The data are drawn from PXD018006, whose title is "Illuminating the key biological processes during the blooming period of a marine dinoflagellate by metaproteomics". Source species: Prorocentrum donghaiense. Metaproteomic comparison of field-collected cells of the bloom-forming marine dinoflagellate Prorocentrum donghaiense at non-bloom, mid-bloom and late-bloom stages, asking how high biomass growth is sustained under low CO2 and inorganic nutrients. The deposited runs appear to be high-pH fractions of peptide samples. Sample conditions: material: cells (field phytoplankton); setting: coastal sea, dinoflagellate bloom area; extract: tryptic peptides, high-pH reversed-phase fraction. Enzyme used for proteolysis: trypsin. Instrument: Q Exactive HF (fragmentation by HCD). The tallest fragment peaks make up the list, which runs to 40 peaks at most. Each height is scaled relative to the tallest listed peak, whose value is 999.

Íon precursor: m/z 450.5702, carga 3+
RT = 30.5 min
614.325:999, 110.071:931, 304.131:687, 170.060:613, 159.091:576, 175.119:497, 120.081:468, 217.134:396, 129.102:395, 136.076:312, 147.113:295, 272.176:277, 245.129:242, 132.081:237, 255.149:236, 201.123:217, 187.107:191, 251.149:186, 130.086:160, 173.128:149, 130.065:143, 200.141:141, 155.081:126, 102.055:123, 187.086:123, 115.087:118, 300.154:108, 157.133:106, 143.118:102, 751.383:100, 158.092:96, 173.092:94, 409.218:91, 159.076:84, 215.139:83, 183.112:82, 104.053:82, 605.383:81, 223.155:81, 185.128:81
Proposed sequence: WIADLHPENVR
Confidence: very likely
Close rivals: none found
Mods: none
Formula: C61H92N18O17
Monoisotopic mass: 1348.6888 Da
Explained intensity: 37%
Backbone bonds with an ion: 3 of 10
Order not shown by the fragments: W1-L5, P7-V10
Identified fragments:
- immonium E, 102.06
- immonium H, 110.07
- y(1)-NH3, 158.09
- immonium W, 159.09
- y(1), 175.12
- a(2), 272.18
- IAD internal, 300.15
- y(5), 614.33
- y(6), 751.38